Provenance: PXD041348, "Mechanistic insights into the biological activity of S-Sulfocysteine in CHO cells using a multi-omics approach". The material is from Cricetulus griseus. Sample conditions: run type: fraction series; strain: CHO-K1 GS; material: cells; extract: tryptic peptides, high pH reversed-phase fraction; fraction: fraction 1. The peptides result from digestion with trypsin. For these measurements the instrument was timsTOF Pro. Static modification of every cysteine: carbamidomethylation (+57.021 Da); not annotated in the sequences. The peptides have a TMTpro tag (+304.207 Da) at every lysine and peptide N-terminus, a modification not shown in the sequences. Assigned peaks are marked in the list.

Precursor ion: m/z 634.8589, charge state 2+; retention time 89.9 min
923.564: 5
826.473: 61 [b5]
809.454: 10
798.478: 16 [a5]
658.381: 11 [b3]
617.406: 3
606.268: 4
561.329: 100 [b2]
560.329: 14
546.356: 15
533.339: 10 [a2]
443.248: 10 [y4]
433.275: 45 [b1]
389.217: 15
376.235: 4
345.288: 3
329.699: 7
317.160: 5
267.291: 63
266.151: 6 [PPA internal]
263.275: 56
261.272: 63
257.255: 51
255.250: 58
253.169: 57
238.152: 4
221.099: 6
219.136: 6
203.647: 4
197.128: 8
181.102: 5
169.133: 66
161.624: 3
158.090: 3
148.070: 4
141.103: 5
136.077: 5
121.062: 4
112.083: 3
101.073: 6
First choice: QQPPAPVLD (prob. 0.95)
Modifications: only the fixed ones | Mass error: -5.1 ppm | Matched intensity: 31% | Bonds covered: 4 of 8 | Source protein: Elongator complex protein 1 (Elp1, G3H9F5) | Protein positions: 1302-1310 | Taxon: Cricetulus griseus | Specificity: one end was not made by the enzyme | Order not fixed by the main ion series: P4-A5, P6-D9